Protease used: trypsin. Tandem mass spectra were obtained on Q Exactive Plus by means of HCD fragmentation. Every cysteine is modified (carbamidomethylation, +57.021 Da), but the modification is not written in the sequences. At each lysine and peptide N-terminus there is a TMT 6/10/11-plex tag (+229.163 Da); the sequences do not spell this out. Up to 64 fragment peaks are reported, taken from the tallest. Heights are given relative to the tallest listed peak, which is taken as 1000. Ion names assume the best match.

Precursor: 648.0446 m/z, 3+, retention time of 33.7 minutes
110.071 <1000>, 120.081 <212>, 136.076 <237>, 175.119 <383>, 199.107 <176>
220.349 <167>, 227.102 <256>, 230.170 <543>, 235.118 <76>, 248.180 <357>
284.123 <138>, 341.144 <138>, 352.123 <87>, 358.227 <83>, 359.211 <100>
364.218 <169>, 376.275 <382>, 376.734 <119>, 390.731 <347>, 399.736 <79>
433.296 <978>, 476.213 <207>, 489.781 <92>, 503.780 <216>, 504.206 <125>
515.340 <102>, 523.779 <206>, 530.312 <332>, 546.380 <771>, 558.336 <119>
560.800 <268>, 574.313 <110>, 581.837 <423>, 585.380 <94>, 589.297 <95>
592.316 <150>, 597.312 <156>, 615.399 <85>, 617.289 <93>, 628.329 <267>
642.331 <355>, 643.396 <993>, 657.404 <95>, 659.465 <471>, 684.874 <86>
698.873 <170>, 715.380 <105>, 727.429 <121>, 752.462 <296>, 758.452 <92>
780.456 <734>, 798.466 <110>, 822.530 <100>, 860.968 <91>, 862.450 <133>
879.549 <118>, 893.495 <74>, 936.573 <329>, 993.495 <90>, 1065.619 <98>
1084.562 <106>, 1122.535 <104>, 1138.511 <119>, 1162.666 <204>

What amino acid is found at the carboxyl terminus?
That is lysine (K).

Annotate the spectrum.
ion	m/z
y1 +K	376.275
y2 +G	433.296
y3 +L	546.380
y4 +L	659.465
y5 +Y	822.530
y6 +G	879.549
y7 +G	936.573
y8 +E	1065.619
y9 +P	1162.666
y9++	581.837
b1 +Q	358.227
b3 +TA	530.312
b4 +L	643.396
b5 +H	780.456
b5++	390.731
b7++ +PE	503.780
b9++ +GG	560.800
b10++ +Y	642.331
b11++ +L	698.873
b8-NH3++	523.779
a4	615.399
a5	752.462
int. PE-CO	199.107
int. PE	227.102
int. HP	235.118
int. PEG	284.123
int. PEGG	341.144
int. PEGGY	504.206
int. PEGGYL	617.289
H immonium	110.071
Y immonium	136.076
intact tag	230.170

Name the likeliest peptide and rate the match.
QTALHPEGGYLLGK [very high]
Further peaks fit a co-eluting peptide: ELENFMER, charge 2, m/z 648.83; its peaks: y1 175.119, b4 715.380, b5 862.450, b6 993.495, b7 1122.535